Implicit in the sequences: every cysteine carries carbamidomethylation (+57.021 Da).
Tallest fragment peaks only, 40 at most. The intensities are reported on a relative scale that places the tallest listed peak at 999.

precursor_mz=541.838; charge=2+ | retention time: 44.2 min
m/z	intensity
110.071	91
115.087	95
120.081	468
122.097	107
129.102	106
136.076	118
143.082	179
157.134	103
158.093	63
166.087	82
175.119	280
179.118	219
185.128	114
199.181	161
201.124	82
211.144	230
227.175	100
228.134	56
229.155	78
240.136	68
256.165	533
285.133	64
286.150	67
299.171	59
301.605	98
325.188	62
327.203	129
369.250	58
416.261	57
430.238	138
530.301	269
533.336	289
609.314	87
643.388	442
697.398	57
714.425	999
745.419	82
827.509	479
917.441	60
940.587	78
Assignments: a2 115.087, b2 143.082, int(AL-CO) 157.134, y1-NH3 158.093, y1 175.119, int(AL) 185.128, int(LL-CO) 199.181, int(LL) 227.175, int(LN) 228.134, b3 256.165, y2-NH3 286.150, int(ALN) 299.171, b4 369.250, y3 416.261, y4 530.301, y5 643.388, y6-NH3 697.398, y6 714.425, y7 827.509, y8 940.587
Possible identities: {"AALLALNIQR": "99%"}
Chemical formula: C48H87N15O13
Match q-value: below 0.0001
Residues the ladder does not order: I8-Q9

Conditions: The peptides result from digestion with trypsin. The fragmentation method was HCD, and the measurements were made on Q Exactive.